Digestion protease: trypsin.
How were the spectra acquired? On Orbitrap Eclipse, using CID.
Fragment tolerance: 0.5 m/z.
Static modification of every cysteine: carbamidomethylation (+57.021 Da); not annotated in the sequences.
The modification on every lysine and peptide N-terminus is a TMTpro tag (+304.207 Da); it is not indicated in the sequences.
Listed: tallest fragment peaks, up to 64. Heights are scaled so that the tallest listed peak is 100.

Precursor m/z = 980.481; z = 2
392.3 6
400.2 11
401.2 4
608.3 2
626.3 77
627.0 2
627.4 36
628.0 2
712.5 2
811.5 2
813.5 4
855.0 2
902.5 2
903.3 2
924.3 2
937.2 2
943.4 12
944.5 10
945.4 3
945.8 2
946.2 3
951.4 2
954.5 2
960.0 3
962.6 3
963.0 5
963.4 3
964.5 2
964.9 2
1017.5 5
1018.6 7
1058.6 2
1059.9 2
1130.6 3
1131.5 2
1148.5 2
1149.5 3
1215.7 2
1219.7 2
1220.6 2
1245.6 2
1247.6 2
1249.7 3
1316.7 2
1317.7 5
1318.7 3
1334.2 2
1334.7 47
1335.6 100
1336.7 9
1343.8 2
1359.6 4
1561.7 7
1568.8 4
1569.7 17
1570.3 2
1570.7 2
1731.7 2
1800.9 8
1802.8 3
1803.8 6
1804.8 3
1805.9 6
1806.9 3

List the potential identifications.
SPLNWDMADPEPAGR [confident, 99%]

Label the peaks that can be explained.
* 626.3 = y6
* 1334.7 = b9
* 943.4 = y9
* 400.2 = y4
* 392.3 = b1
* 1017.5 = b6
* 1317.7 = b9-17
* 401.2 = y4+i
* 1568.8 = y14
* 1318.7 = b9-17+i
* 1130.6 = b7-18
* 1219.7 = b8
* 1220.6 = b8+i
* 1316.7 = b9-18
* 902.5 = b5

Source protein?
Enoyl-[acyl-carrier-protein] reductase [NADH] (KY5_1719c, A0A291Q5H1), residues 210 to 224.

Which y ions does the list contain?
y4, y6, y9 and y14.

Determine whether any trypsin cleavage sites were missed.
Count: 0.

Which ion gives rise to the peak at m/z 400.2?
Assignment for m/z 400.2: y4, i.e. the last 4 residues (PAGR), charge 1+.